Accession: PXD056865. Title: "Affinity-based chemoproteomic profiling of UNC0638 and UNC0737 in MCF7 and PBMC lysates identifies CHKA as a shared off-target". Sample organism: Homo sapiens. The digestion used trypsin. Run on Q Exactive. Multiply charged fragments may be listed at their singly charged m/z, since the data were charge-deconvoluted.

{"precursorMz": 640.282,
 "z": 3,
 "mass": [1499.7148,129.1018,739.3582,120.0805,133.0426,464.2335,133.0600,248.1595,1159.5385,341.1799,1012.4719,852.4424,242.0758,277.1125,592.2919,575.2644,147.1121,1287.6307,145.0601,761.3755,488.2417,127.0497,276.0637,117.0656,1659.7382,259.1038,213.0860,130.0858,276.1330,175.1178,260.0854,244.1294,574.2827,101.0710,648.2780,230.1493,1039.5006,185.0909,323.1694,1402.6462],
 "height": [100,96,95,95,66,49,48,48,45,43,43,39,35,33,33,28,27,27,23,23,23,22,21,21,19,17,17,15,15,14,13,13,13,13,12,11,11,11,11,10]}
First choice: GSDC(+57.02)PDKFC(+57.02)LFQSETK
Estimated confidence: very strong, 99%
Molecular formula: C81H123N21O29S2
Theoretical neutral mass: 1917.8237 Da
From protein: Lactotransferrin (LTF, P02788)
Location: 643-658
Species: Homo sapiens
Observed mass: 1917.824 Da
Annotated peaks: 1499.7148 y12 | 129.1018 y1-H2O | 739.3582 y6 | 120.0805 F immonium | 133.0426 C(cam) immonium | 464.2335 y4 | 248.1595 y2 | 1159.5385 y9 | 341.1799 int. PDK | 1012.4719 y8 | 852.4424 y7 | 242.0758 b3-H2O | 592.2919 y5 | 575.2644 y5-NH3 | 147.1121 y1 | 1287.6307 y10 | 145.0601 b2 | 127.0497 b2-H2O | 276.0637 int. DC(+57.02) | 117.0656 a2 | 1659.7382 y13 | 213.0860 int. PD | 130.0858 y1-NH3 | 276.1330 int. FQ | 260.0854 b3 | 244.1294 int. DK | 574.2827 y5-H2O | 101.0710 Q immonium | 648.2780 int. PDKFC(+57.02) | 230.1493 y2-H2O | 185.0909 int. PD-CO